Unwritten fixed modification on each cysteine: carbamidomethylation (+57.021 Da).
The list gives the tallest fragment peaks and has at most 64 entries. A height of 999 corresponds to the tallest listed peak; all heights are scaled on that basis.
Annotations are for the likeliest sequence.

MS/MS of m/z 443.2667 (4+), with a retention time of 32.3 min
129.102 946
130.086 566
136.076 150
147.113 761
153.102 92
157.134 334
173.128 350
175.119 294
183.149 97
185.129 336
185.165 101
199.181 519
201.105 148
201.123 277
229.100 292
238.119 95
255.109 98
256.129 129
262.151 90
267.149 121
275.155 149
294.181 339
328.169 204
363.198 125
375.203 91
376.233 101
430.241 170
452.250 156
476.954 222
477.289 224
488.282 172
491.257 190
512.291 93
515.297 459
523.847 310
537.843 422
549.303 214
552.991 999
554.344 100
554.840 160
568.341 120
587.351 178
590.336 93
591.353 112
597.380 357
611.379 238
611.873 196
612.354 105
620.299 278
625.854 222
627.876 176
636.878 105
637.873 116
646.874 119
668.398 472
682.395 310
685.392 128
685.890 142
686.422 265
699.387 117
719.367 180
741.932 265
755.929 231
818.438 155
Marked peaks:
147.11 → y1 +K
294.18 → y2 +F
452.25 → y4 +SA
549.30 → y5 +P
275.16 → y5^2
636.88 → y11^2
476.95 → y12^3 +R
515.30 → y13^3 +D
552.99 → y14^3 +I
537.84 → b9^2
611.38 → b10^2 +F
129.10 → y1-18
130.09 → y1-17
627.88 → y11-18^2
199.18 → a2
238.12 → int(PSA-18)
256.13 → int(PSA)
477.29 → y12^3 isotope
Interpretation: LIDRPIRPLFPSAFK (secure)
Mods: none
Theoretical neutral mass: 1769.0352 Da
Precursor mass error: +1.4 ppm
Share of listed intensity explained: 44%
Bond coverage: 9 of 14
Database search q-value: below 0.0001
Protein match: Polyribonucleotide nucleotidyltransferase (pnp, B6ENE6)
Protein positions: 95-109
Organism: Aliivibrio salmonicida
Stretches of unproven order: P5-L9, S12-A13

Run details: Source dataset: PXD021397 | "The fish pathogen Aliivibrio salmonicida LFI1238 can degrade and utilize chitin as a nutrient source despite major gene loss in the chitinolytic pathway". The sample was prepared from Aliivibrio salmonicida LFI1238. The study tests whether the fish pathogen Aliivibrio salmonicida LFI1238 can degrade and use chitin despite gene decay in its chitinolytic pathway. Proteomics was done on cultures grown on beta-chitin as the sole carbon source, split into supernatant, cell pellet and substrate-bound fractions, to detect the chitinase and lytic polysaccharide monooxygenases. Proteolysis was carried out with trypsin. Fragmentation by HCD; spectra measured on Q Exactive.